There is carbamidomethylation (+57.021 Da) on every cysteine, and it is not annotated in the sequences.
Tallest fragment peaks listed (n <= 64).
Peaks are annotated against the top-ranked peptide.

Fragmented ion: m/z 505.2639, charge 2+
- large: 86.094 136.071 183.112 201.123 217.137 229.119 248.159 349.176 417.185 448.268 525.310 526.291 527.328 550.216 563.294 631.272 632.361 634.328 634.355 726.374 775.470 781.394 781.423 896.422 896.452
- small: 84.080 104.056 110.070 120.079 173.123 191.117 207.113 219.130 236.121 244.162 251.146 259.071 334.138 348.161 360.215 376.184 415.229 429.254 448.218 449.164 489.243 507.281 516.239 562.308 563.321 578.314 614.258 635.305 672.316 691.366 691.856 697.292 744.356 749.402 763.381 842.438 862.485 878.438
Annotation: imm. K-17 = 84.080; imm. L/I = 86.094; imm. F = 120.079; a2 = 201.123; b2 = 229.119; y2 = 248.159; internal DFA = 334.138; b3 = 376.184; y4 = 448.268; internal DFAD = 449.164; y5 = 563.294; y6 = 634.328; b7-18 = 744.356; y7-18 = 763.381; y7 = 781.423; y8-18 = 878.438; y8 = 896.422
Assignment: IDFADTVTK - 0.99
Protein's organism: Homo sapiens | Precursor neutral mass: 1008.513 Da | Residues whose order the peaks leave open: T6-V7, T8-K9

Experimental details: The sample derives from Homo sapiens. The sample: material: induced pluripotent stem cells; strain: 32R1-P32. The sample was digested using trypsin. MS used: TripleTOF 5600.